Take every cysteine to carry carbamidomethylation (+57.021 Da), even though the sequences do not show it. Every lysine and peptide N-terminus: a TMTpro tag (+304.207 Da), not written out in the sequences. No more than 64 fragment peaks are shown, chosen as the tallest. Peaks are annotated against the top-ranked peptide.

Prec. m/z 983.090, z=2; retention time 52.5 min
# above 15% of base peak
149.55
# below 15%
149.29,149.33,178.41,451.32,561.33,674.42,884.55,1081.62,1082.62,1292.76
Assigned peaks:
451.32  y1
561.33  b2
674.42  b3
884.55  b5
1081.62  y6
1082.62  y6 iso1
Candidate: QQLPLPYEQLK, highly likely, 90%
Mods: only the fixed ones
Theoretical neutral mass: 1964.1592 Da
Protein match: MAD2L1-binding protein (MAD2L1BP, Q15013)
Position in protein: 85-95
Organism: Homo sapiens
Measured neutral mass: 1964.165 Da

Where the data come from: This sample is of Homo sapiens origin. Proteins were proteolysed with trypsin. The instrument in this experiment was Orbitrap Fusion Lumos; ions were fragmented by HCD.